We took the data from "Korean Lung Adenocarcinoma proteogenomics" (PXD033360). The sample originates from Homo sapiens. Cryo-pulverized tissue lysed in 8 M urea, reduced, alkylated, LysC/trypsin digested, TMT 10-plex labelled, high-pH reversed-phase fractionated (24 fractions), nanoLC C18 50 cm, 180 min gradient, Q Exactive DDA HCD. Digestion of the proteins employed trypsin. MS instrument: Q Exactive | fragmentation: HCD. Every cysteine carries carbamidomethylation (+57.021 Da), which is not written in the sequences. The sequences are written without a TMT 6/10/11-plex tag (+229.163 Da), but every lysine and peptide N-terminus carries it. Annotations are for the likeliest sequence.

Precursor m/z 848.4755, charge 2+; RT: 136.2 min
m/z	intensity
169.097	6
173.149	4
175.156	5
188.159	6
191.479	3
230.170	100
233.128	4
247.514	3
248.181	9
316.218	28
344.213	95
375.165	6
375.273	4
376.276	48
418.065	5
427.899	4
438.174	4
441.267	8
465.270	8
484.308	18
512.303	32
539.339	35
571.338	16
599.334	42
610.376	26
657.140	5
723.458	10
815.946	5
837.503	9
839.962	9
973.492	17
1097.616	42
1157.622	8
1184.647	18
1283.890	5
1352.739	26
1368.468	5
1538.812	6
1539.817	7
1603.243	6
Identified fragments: {"376.28": "y1 +K", "539.34": "y2 +Y", "610.38": "y3 +A", "723.46": "y4 +L", "837.50": "y5 +N", "1097.62": "y7 +PY", "1184.65": "y8 +S", "1352.74": "y10 +PA", "344.21": "b1 +N", "441.27": "b2 +P", "512.30": "b3 +A", "599.33": "b4 +S", "973.49": "b7 +PYN", "1157.62": "b9 +LA", "316.22": "a1", "484.31": "a3", "571.34": "a4", "839.96": "precursor-NH3++", "169.10": "internal PA", "375.17": "internal PYN", "230.17": "intact tag"}
Call: NPASPYNLAYK
Match probability: 99%
Formula: C73[13C]8H124N16[15N]2O21
Intensity explained: 86%
Backbone bonds with an ion: 9 of 10
From protein: Renin receptor (ATP6AP2, O75787)
Species: Homo sapiens
Neutral mass: 1694.936 Da
Order taken from the database: P5-Y6